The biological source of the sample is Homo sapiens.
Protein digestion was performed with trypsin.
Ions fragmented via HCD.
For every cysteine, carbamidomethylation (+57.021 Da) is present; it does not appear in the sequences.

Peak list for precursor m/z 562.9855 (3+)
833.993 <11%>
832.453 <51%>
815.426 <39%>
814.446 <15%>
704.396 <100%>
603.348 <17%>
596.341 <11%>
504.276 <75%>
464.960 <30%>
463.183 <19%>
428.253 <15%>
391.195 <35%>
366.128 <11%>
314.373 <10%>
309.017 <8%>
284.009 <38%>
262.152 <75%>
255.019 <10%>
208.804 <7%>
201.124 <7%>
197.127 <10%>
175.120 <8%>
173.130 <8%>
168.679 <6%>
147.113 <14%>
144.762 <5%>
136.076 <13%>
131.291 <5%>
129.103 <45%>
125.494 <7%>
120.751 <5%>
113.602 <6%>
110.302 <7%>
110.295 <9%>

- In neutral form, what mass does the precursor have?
  1685.935 Da, calculated as (m/z − 1.00728) × 3.

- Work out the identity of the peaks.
  175.120 is y_1 | 262.152 is y_2 | 391.195 is y_3 | 504.276 is y_4 | 603.348 is y_5 | 704.396 is y_6 | 832.453 is y_7 | 428.253 is b_7++ | 814.446 is y_7-H2O | 815.426 is y_7-NH3 | 596.341 is b_5-H2O | 173.130 is int. TV-CO | 201.124 is int. TV

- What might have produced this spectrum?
  KDKLEQLQTVLESR
Confidence: 99%

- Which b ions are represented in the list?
  b7.